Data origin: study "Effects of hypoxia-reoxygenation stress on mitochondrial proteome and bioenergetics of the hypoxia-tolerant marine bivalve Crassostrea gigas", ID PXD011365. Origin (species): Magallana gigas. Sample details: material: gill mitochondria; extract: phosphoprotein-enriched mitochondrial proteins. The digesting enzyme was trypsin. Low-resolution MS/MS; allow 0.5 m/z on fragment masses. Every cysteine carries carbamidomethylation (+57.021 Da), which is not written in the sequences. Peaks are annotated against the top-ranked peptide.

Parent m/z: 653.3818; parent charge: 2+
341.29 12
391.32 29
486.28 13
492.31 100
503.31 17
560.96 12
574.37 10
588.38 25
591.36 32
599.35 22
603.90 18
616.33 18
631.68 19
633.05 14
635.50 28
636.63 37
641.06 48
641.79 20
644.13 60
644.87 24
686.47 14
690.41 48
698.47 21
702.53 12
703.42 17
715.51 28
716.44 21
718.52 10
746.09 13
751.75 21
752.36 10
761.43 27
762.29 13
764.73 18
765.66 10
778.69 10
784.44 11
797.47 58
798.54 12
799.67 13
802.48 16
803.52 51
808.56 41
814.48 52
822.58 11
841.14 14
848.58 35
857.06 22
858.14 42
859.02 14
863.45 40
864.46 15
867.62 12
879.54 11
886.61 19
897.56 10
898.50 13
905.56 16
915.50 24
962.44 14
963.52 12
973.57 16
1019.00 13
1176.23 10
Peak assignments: 391.32 (y3), 492.31 (y4), 591.36 (y5), 690.41 (y6), 803.52 (y7), 973.57 (y9), 560.96 (y10 2+), 503.31 (b5), 616.33 (b6), 715.51 (b7), 814.48 (b8), 915.50 (b9), 574.37 (y5-NH3), 486.28 (b5-NH3), 599.35 (b6-NH3), 698.47 (b7-NH3), 797.47 (b8-NH3), 897.56 (b9-H2O), 898.50 (b9-NH3), 588.38 (a6), 644.13 (precursor-H2O 2+), 798.54 (b8-NH3 isotope)
Hits:
  ANFGLLVVTPFK: very high, 99%
Modifications: none; Monoisotopic mass: 1304.7493 Da; Precursor mass error: -0.2 ppm; Share of listed intensity explained: 46%; Protein: SURF1-like protein (A0A8W8L5K7); Position in protein: 169-180; Observed mass: 1304.749 Da